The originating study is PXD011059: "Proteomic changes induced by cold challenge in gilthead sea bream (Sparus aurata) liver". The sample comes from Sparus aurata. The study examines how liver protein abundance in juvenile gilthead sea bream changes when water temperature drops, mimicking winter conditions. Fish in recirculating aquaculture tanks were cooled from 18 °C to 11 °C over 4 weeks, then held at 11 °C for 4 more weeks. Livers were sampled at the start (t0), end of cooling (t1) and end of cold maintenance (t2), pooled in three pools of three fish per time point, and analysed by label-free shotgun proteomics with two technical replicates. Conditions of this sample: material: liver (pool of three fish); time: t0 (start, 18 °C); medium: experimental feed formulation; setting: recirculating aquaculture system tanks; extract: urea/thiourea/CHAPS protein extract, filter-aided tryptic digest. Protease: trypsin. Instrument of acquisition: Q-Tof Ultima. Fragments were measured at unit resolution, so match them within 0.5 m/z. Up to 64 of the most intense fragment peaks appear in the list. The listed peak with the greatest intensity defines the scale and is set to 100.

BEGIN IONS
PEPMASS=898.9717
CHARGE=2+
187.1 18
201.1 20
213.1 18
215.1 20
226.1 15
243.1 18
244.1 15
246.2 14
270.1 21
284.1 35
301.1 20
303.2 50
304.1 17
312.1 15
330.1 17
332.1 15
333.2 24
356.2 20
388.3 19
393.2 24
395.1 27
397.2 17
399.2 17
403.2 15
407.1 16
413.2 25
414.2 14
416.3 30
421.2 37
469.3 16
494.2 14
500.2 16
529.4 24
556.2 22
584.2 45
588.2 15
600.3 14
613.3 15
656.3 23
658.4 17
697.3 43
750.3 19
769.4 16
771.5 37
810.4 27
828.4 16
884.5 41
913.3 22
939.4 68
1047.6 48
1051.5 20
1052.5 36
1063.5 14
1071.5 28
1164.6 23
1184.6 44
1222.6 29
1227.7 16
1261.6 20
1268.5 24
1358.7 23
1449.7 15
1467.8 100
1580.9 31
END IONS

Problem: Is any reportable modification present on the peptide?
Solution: No modification to report.

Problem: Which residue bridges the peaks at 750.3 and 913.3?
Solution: The spacing of 163.0 matches tyrosine (Y), whose residue mass is 163.1.

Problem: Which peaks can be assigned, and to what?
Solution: 187.1 a2, 215.1 b2, 246.2 y2, 303.2 y3, 312.1 b3-18, 330.1 b3, 399.2 a4, 416.3 y4, 529.4 y5, 613.3 b6, 658.4 y6, 750.3 b7, 771.5 y7, 884.5 y8, 913.3 b8, 1047.6 y9, 1184.6 y10, 1268.5 b11, 1467.8 y13

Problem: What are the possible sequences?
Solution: DVDPGEHYILELLGVK
Conf.: confident
Other candidates: none

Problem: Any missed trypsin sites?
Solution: No.

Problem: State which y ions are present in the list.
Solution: y2, y3, y4, y5, y6, y7, y8, y9, y10 and y13.

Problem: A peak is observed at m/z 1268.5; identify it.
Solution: Assignment for m/z 1268.5: b11, i.e. the first 11 residues (DVDPGEHYILE), charge 1+.